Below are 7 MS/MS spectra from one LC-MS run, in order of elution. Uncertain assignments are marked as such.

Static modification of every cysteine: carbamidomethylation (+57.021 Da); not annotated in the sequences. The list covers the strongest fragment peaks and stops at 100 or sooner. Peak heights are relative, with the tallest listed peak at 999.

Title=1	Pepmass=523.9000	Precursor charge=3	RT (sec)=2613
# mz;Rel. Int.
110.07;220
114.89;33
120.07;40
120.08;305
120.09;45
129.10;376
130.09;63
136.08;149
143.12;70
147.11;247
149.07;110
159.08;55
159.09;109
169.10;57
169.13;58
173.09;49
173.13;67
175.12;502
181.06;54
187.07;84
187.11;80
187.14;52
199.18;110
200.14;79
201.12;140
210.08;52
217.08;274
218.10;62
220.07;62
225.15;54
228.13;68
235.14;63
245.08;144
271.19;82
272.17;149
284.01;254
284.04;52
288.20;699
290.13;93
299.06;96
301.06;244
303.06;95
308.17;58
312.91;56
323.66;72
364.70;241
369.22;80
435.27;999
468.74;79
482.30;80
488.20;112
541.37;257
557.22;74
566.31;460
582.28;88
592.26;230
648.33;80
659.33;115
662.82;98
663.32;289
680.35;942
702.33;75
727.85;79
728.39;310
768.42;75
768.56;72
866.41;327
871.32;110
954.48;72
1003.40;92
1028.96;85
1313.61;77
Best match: DEKDSQGENMFLR as its M+1 isotope (0.60); alternatively DEKDSQ(deam)GENMFLR (0.30)
Measured neutral mass: 1568.678 Da (M+1 peak)
Fragment ions, assuming the first: 120.08 = imm(F); 159.08 = internal-GE-CO; 175.12 = y(1)+; 187.07 = internal-GE; 217.08 = a(2)+; 245.08 = b(2)+; 288.20 = y(2)+; 435.27 = y(3)+; 488.20 = b(4)+; 557.22 = b(5)-H2O+; 566.31 = y(4)+; 662.82 = y(11)++; 663.32 = y(5)-NH3+; 680.35 = y(5)+; 866.41 = y(7)+; 1003.40 = b(9)+

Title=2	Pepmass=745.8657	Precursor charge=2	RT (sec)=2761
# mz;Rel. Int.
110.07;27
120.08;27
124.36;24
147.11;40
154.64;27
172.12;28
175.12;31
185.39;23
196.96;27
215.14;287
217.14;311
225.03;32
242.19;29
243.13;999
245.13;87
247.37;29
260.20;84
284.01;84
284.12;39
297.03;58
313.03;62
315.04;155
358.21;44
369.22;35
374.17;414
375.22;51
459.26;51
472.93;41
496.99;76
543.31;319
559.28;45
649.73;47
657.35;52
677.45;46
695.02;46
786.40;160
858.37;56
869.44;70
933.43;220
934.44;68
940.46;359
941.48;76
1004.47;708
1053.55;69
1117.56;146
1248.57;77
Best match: LEMIAM(ox)ENPADLK (0.99)
Error: +0.8 ppm; Measured neutral mass: 1489.717 Da; Order not shown by the fragments: L1-E2, P9-A10
Fragment ions: 147.11 = y(1)+; 215.14 = a(2)+; 217.14 = internal-MI-CO; 242.19 = y(2)-H2O+; 243.13 = b(2)+; 245.13 = internal-MI; 260.20 = y(2)+; 284.12 = internal-PAD; 374.17 = b(3)+; 375.22 = y(3)+; 543.31 = y(5)+; 559.28 = y(10)++; 657.35 = y(6)+; 786.40 = y(7)+; 869.44 = y(8)-CH4SO+; 933.43 = y(8)+; 1004.47 = y(9)+; 1117.56 = y(10)+

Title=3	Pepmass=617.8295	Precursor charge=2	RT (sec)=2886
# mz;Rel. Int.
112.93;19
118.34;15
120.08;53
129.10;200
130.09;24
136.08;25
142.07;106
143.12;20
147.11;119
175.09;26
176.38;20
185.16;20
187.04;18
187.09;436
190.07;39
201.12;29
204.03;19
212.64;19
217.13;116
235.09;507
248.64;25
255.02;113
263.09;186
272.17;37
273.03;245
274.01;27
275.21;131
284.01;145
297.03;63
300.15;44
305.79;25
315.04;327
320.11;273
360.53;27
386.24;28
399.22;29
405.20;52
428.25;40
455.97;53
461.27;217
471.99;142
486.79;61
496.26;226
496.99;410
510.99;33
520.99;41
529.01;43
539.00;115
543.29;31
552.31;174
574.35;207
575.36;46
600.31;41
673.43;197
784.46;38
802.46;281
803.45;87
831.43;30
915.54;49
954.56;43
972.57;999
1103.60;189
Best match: MMGLEVLGEKK (0.99)
Error: -1.4 ppm; Measured neutral mass: 1233.644 Da; Order not shown by the fragments: G8-E9
Fragment ions: 129.10 = y(1)-H2O+; 130.09 = y(1)-NH3+; 147.11 = y(1)+; 235.09 = a(2)+; 263.09 = b(2)+; 275.21 = y(2)+; 300.15 = internal-GLE; 320.11 = b(3)+; 386.24 = y(3)-H2O+; 399.22 = internal-GLEV; 461.27 = y(4)+; 486.79 = y(9)++; 552.31 = y(10)++; 574.35 = y(5)+; 673.43 = y(6)+; 784.46 = y(7)-H2O+; 802.46 = y(7)+; 915.54 = y(8)+; 954.56 = y(9)-H2O+; 972.57 = y(9)+; 1103.60 = y(10)+

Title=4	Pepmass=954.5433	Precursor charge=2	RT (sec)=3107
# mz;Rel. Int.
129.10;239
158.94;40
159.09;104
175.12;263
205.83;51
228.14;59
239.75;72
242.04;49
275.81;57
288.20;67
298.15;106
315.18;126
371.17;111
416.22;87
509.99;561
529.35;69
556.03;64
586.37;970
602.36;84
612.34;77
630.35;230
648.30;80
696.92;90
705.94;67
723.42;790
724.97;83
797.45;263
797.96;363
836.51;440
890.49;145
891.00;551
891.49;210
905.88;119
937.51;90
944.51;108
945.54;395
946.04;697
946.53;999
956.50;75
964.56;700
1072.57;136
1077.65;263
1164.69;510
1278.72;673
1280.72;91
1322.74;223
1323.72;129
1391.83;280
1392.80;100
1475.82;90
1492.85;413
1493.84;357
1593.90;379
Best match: KWTTLNSLQLHGLQLR (0.99)
Error: -1.1 ppm; Measured neutral mass: 1907.072 Da; Order not shown by the fragments: L13-Q14
Fragment ions: 159.09 = imm(W); 175.12 = y(1)+; 228.14 = internal-LN; 288.20 = y(2)+; 298.15 = b(2)-NH3+; 315.18 = b(2)+; 529.35 = y(4)+; 586.37 = y(5)+; 602.36 = a(5)+; 612.34 = b(5)-H2O+; 630.35 = b(5)+; 723.42 = y(6)+; 797.45 = y(14)++; 797.96 = y(14)++ isotope; 836.51 = y(7)+; 890.49 = y(15)++; 944.51 = b(8)+; 945.54 = prec-H2O++; 946.04 = prec-NH3++; 946.53 = prec-NH3++ isotope; 964.56 = y(8)+; 1072.57 = b(9)+; 1077.65 = y(9)+; 1164.69 = y(10)+; 1278.72 = y(11)+; 1322.74 = b(11)+; 1391.83 = y(12)+; 1593.90 = y(14)+

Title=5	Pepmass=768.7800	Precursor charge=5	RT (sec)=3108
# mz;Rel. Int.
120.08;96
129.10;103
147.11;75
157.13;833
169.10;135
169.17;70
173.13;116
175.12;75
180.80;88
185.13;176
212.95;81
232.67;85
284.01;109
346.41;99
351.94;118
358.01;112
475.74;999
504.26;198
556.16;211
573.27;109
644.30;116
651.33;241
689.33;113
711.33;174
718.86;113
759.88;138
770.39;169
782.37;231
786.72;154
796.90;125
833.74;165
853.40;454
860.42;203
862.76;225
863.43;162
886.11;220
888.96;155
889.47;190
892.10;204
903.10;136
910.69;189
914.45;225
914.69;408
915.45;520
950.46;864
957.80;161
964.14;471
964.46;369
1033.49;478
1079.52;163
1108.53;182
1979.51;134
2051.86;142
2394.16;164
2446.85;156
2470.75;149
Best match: AINSLGIHVLDSSRPTDPLSHSSNSSSEPAMFIEDK as its M+1 isotope (0.85)
Measured neutral mass: 3838.864 Da (M+1 peak); Order not shown by the fragments: A1-I2, N3-D17, P18-N24, I33-D35
Fragment ions: 120.08 = imm(F); 129.10 = y(1)-H2O+; 147.11 = y(1)+; 157.13 = a(2)+; 185.13 = b(2)+; 475.74 = y(8)++; 504.26 = y(4)+; 651.33 = y(5)+; 689.33 = internal-PAMFIE; 782.37 = y(6)+; 833.74 = b(24)+++; 853.40 = y(7)+; 862.76 = b(25)+++; 888.96 = b(17)++; 950.46 = y(8)+; 1079.52 = y(9)+

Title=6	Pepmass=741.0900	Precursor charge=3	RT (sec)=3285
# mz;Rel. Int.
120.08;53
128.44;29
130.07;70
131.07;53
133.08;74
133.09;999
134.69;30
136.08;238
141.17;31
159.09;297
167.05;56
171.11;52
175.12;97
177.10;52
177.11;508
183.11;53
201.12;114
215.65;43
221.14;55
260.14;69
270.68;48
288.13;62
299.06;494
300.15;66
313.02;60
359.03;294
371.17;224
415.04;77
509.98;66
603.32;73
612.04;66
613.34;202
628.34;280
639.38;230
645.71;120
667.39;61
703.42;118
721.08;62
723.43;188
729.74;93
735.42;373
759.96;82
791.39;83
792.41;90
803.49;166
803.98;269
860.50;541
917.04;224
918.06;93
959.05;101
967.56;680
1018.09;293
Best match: WTTLNSLQLHGLQLRIATR (0.99)
Error: -0.4 ppm; Measured neutral mass: 2220.248 Da; Order not shown by the fragments: L9-T18
Fragment ions: 159.09 = imm(W); 171.11 = internal-GL; 175.12 = y(1)+; 183.11 = internal-SL-H2O; 201.12 = internal-SL; 260.14 = a(2)+; 288.13 = b(2)+; 371.17 = b(3)-H2O+; 639.38 = y(11)++; 703.42 = y(12)++; 735.42 = prec-NH3+++; 759.96 = y(13)++; 803.49 = y(14)++; 860.50 = y(15)++; 917.04 = y(16)++; 959.05 = y(17)-NH3++; 967.56 = y(17)++; 1018.09 = y(18)++

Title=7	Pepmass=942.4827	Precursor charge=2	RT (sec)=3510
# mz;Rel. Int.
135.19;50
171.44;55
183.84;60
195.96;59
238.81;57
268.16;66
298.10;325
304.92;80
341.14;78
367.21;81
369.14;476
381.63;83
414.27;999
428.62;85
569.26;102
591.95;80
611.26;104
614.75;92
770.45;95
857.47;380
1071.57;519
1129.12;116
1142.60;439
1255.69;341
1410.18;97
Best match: (ac)-SEGALELADVSNELPGLK (0.90)
Error: -0.8 ppm; Measured neutral mass: 1882.951 Da; Order not shown by the fragments: S1-E6, D9-V10, N12-L14, P15-K18
Fragment ions: 268.16 = internal-LPG; 298.10 = b(3)-H2O+; 369.14 = b(4)-H2O+; 414.27 = y(4)+; 611.26 = b(6)-H2O+; 770.45 = y(7)+; 857.47 = y(8)+; 1071.57 = y(10)+; 1142.60 = y(11)+; 1255.69 = y(12)+

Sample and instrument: The biological material was derived from Homo sapiens. The proteins had been digested by trypsin. Spectra were acquired by HCD fragmentation.